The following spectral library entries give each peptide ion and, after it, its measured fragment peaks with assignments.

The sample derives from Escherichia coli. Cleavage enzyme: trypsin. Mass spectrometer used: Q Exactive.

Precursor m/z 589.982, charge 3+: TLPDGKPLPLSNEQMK
(126.091,13)
(129.102,334) (y1-H2O+)
(130.086,65) (y1-NH3+)
(136.075,41)
(142.123,24)
(143.118,76)
(147.113,91) (y1+)
(157.133,45)
(169.134,14)
(175.120,16)
(183.149,93) (internal LP-CO)
(185.092,60) (internal PD-CO)
(186.123,115) (internal GK)
(187.144,999) (a2+)
(211.144,57) (internal LP)
(213.087,95) (internal PD)
(215.139,125) (b2+)
(223.106,16)
(270.108,77) (internal PDG)
(278.154,15) (y2+)
(283.140,51)
(301.150,28) (internal DGK)
(311.135,29)
(380.191,54)
(398.204,136) (internal PDGK)
(399.200,14)
(493.472,15)
(580.347,16)
(608.339,75) (b12-H2O++)
(649.298,16) (y5+)
(669.319,18) (internal PLSNEQ)
(736.331,86) (y6+)
(833.166,16)
(849.409,25) (y7+)
(946.465,187) (y8+)
(1156.603,207) (y10+)
Confidence: 99%

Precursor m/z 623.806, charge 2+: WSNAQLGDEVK
(86.097,118) (L/I immonium)
(87.056,83) (N immonium)
(101.071,65) (Q immonium)
(102.056,17) (E immonium)
(120.081,16)
(129.102,103) (y1-H2O+)
(130.065,251)
(130.086,84) (y1-NH3+)
(132.081,145)
(143.645,14)
(147.113,159) (y1+)
(156.081,65)
(157.134,54)
(159.091,999) (W immonium)
(170.060,164)
(183.093,15)
(185.129,20)
(187.087,15)
(200.102,19) (internal AQ)
(201.102,18)
(228.113,25)
(229.098,58)
(235.107,15)
(246.124,28) (a2+)
(246.180,100) (y2+)
(257.091,115)
(274.119,79) (b2+)
(302.097,50) (internal GDE)
(314.145,19) (internal NAQ)
(354.108,24)
(357.210,31) (y3-H2O+)
(370.150,21) (b3-H2O+)
(371.134,64) (b3-NH3+)
(375.224,62) (y3+)
(442.172,63) (b4-NH3+)
(459.198,48) (b4+)
(514.250,17)
(547.272,185) (y5+)
(570.230,17) (b5-NH3+)
(660.355,127) (y6+)
(771.385,54) (y7-NH3+)
(788.404,27) (y7+)
(859.447,80) (y8+)
(973.488,106) (y9+)
(1060.525,142) (y10+)
Confidence: 99%

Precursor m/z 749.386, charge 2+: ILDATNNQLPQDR
(110.071,31)
(129.102,98)
(147.112,32)
(173.091,17) (internal AT)
(175.119,268) (y1+)
(187.071,33) (internal DA)
(187.108,37)
(199.162,20)
(199.181,513) (a2+)
(215.103,23)
(227.175,217) (b2+)
(229.118,33) (internal LD)
(270.109,27) (internal DAT-H2O)
(288.119,21) (internal DAT)
(288.203,20)
(290.145,24) (y2+)
(300.155,67) (internal LDA)
(329.146,27)
(342.202,217) (b3+)
(347.168,31)
(383.191,58)
(400.184,20)
(413.238,28) (b4+)
(418.205,79) (y3+)
(453.208,19)
(489.269,24)
(497.247,24) (y4-H2O+)
(498.229,66) (y4-NH3+)
(505.255,19)
(515.257,999) (y4+)
(532.275,19)
(628.340,240)
(756.394,89) (y6+)
(757.345,29)
(853.411,35) (b8-NH3+)
(870.437,167) (b8+)
(984.493,170) (y8+)
(985.477,27)
(1031.467,27)
(1085.530,184) (y9+)
(1086.519,27)
(1156.565,95) (y10+)
(1254.557,37) (y11-NH3+)
(1271.595,281) (y11+)
Confidence: 99%

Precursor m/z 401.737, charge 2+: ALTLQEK
(56.050,13)
(70.066,55)
(72.081,64)
(74.061,56) (T immonium)
(84.045,82) (E-H2O immonium)
(84.081,114) (K-NH3 immonium)
(86.097,999) (L/I immonium)
(87.056,116)
(88.040,39)
(101.071,117) (Q immonium)
(102.056,19) (E immonium)
(110.071,80)
(120.081,342)
(127.087,19)
(129.102,112) (y1-H2O+)
(130.086,55) (y1-NH3+)
(133.061,236)
(136.075,43)
(138.055,79)
(143.118,13)
(147.112,91) (y1+)
(155.082,18)
(157.133,640) (a2+)
(159.076,13)
(167.093,13)
(169.134,11)
(173.055,142)
(173.128,39)
(175.119,13)
(177.102,273)
(185.128,133) (b2+)
(187.144,105) (internal LT-CO)
(190.082,58)
(195.087,59)
(205.097,19)
(215.139,49) (internal LT)
(218.150,10)
(242.150,20) (internal LQ)
(258.109,42) (internal QE)
(258.144,48) (y2-H2O+)
(276.155,59) (y2+)
(278.125,20)
(286.176,13) (b3+)
(296.135,57)
(343.197,16) (internal TLQ)
(386.202,36) (y3-H2O+)
(387.188,47) (y3-NH3+)
(404.215,47) (y3+)
(409.218,15)
(448.231,11)
(472.243,13) (internal TLQE)
(500.228,12)
(508.399,12)
(517.299,68) (y4+)
(581.265,13)
(618.345,123) (y5+)
(628.331,13)
(752.264,11)
Confidence: 99%